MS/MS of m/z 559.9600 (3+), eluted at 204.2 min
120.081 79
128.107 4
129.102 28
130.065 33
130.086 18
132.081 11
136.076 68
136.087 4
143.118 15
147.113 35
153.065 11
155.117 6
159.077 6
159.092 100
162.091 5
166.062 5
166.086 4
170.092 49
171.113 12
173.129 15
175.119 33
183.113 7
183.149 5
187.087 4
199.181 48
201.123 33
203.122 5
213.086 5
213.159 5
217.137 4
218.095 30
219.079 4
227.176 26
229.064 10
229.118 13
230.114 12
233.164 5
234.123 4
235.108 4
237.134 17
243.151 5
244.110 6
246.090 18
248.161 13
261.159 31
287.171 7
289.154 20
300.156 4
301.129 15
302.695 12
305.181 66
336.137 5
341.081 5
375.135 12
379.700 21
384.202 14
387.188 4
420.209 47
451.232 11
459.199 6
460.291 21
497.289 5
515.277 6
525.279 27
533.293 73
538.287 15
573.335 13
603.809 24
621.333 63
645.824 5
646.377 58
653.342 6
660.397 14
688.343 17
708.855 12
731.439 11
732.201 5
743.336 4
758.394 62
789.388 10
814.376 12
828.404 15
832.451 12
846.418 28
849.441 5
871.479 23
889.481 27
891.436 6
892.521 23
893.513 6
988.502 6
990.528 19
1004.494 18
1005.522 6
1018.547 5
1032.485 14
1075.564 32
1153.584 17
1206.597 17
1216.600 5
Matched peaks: imm F = 120.08, y(1)-H2O = 129.10, y(1)-NH3 = 130.09, imm Y = 136.08, y(1) = 147.11, internal TG = 159.08, imm W = 159.09, internal LL-CO = 199.18, internal LD-CO = 201.12, internal LL = 227.18, internal LD = 229.12, internal VH = 237.13, internal GW = 244.11, y(2) = 248.16, a(2) = 261.16, y(3)-H2O = 287.17, b(2) = 289.15, internal HY = 301.13, y(3) = 305.18, internal FVH = 384.20, internal LDGT = 387.19, y(4) = 420.21, internal HYTG = 459.20, a(4) = 497.29, y(5)-H2O = 515.28, b(4) = 525.28, y(5) = 533.29, y(11)++ = 645.82, y(6) = 646.38, b(5) = 688.34, b(6) = 789.39, b(7)-H2O = 828.40, y(7) = 832.45, b(7) = 846.42, y(8)-H2O = 871.48, y(8) = 889.48, y(9) = 990.53, a(8) = 1004.49, b(8) = 1032.49, y(10) = 1153.58
Best match: [Acetyl]-VFVHYTGWLLDGTK
How sure: 99%
Calculated monoisotopic mass: 1676.8562 Da
Mass error: +1.1 ppm
Protein: Peptidyl-prolyl cis-trans isomerase FKBP4 (FKBP4, Q02790)
Organism: Homo sapiens
Measured neutral mass: 1676.858 Da

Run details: The biological material was derived from Homo sapiens. Experimental condition: strain: OVISE; material: cultured cells; genotype: ARID1A mutant with tet-inducible wild-type ARID1A; treatment: doxycycline (ARID1A induction); dose: 1 µg/ml; time: 96 h; medium: RPMI 1640 with 10% fetal calf serum. The proteins had been digested by trypsin. The spectra were recorded with HCD fragmentation.